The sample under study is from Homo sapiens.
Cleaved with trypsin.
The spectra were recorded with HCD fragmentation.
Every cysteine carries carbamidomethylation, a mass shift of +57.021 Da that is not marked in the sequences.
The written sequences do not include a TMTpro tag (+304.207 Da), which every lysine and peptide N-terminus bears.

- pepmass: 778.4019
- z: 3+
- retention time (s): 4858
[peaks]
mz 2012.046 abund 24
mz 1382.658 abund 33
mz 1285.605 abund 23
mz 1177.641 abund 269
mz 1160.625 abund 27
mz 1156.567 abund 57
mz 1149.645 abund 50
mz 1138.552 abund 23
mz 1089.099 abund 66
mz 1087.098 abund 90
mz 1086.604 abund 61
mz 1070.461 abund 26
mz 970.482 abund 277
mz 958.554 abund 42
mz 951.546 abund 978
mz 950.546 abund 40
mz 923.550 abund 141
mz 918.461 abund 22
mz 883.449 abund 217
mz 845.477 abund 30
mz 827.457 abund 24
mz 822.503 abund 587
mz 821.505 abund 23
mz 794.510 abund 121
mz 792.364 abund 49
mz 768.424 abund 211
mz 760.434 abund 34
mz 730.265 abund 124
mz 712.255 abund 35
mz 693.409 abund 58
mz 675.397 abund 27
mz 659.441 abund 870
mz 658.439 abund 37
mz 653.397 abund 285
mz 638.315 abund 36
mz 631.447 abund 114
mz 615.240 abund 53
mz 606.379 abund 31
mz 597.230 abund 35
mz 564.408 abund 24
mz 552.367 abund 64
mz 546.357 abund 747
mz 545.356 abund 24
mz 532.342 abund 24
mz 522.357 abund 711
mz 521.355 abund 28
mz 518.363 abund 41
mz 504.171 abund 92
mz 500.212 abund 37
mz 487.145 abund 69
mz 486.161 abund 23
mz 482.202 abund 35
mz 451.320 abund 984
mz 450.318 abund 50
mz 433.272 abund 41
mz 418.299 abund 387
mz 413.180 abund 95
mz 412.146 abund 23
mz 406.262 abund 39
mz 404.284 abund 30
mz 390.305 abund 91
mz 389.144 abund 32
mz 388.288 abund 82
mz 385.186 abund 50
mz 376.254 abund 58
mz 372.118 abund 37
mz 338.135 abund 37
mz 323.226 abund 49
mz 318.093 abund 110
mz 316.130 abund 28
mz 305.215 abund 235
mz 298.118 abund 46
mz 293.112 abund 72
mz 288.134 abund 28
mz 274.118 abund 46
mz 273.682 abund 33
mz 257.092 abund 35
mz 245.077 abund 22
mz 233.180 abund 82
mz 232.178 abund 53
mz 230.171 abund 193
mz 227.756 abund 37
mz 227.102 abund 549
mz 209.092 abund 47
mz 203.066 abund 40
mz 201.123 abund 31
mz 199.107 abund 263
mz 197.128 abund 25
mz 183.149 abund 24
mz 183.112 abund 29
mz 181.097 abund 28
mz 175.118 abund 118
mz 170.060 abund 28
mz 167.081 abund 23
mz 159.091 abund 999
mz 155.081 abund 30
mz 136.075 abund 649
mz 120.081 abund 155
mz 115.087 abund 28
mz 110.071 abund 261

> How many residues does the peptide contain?
14 residues in total.

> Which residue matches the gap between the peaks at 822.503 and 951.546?
A difference of 129.043 is observed; it matches glutamate (E), residue mass 129.043.

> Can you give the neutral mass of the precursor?
Applying (m/z − 1.00728) × 3 yields 2332.184 Da.

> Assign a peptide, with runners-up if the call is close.
LQLYEPEWSDDMAK
How sure: near certain, 99%

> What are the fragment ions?
* 159.091 = imm W
* 451.320 = y1
* 951.546 = b5
* 659.441 = b3
* 546.357 = b2
* 522.357 = y2
* 136.075 = imm Y
* 822.503 = b4
* 227.102 = internal-EP
* 418.299 = b1
* 653.397 = y3
* 970.482 = y6
* 1177.641 = b7
* 199.107 = internal-EP-CO
* 305.215 = whole tag
* 883.449 = y5
* 768.424 = y4
* 923.550 = a5
* 730.265 = internal-PEWSDD
* 794.510 = a4
* 631.447 = a3
* 318.093 = internal-SDD
* 413.180 = internal-PEW
* 504.171 = internal-WSDD
* 390.305 = a1
* 293.112 = internal-YE
* 1156.567 = y7
* 615.240 = internal-PEWSD
* 1149.645 = a7
* 209.092 = internal-EP-H2O
* 298.118 = internal-EW-H2O
* 274.118 = internal-WS
* 518.363 = a2
* 203.066 = internal-SD
* 500.212 = internal-PEWS
* 1382.658 = y9
* 389.144 = internal-WSD
* 288.134 = internal-EW-CO
* 316.130 = internal-EW
* 1160.625 = b7-NH3
* 1285.605 = y8
* 1138.552 = y7-H2O

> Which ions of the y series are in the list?
y1, y2, y3, y4, y5, y6, y7, y8 and y9.